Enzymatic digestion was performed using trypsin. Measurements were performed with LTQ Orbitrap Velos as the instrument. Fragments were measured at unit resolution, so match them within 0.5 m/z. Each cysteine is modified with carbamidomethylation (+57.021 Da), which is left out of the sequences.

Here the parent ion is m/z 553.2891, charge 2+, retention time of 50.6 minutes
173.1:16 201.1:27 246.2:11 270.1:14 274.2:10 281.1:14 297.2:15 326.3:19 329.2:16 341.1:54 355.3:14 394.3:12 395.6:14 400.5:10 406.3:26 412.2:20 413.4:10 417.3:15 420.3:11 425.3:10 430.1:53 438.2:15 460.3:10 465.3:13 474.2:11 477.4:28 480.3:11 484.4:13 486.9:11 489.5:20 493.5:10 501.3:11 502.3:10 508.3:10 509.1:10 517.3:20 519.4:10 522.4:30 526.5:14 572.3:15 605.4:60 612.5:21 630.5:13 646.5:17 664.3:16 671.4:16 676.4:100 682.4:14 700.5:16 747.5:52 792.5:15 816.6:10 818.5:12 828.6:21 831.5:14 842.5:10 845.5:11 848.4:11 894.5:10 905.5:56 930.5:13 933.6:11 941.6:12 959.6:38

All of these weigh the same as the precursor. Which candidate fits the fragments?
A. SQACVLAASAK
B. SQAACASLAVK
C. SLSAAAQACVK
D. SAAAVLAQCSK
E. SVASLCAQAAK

Option C: SLSAAAQACVK. Matches among the b and y ions: 2 for A, 5 for B, 13 for C, 7 for D and 4 for E.

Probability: 0.99
Fragment matches: 676.4 [y6] | 605.4 [y5] | 905.5 [y9] | 430.1 [b5] | 747.5 [y7] | 959.6 [b10] | 477.4 [y4] | 201.1 [b2] | 406.3 [y3] | 412.2 [b5-H2O] | 700.5 [b8] | 682.4 [b8-H2O] | 270.1 [b3-H2O] | 941.6 [b10-H2O] | 818.5 [y8] | 246.2 [y2] | 501.3 [b6] | 842.5 [b9-H2O] | 460.3 [y4-NH3]